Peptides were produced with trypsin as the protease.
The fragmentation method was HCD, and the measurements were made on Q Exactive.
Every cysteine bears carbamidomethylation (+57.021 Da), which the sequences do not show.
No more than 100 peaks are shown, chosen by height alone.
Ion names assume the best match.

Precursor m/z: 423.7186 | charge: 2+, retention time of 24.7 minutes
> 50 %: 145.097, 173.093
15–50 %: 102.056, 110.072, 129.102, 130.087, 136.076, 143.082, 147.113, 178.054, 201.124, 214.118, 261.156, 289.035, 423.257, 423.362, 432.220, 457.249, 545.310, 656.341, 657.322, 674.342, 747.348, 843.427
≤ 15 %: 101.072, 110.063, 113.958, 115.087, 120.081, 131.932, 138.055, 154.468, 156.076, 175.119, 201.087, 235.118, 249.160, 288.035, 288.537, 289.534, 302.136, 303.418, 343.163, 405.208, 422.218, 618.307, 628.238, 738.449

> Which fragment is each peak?
147.113	y1 +K
261.156	y2 +N
432.220	y4 +GN
545.310	y5 +L
674.342	y6 +E
173.093	b2 +TA
302.136	b3 +E
129.102	y1-H2O
130.087	y1-NH3
656.341	y6-H2O
657.322	y6-NH3
145.097	a2
201.087	internal AE
102.056	imm(E)

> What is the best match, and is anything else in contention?
TAELGNNK
Certainty: near certain

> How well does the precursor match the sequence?
Calculation gives m/z 423.7194, hence an error of -1.9 ppm.

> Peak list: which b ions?
b2 and b3.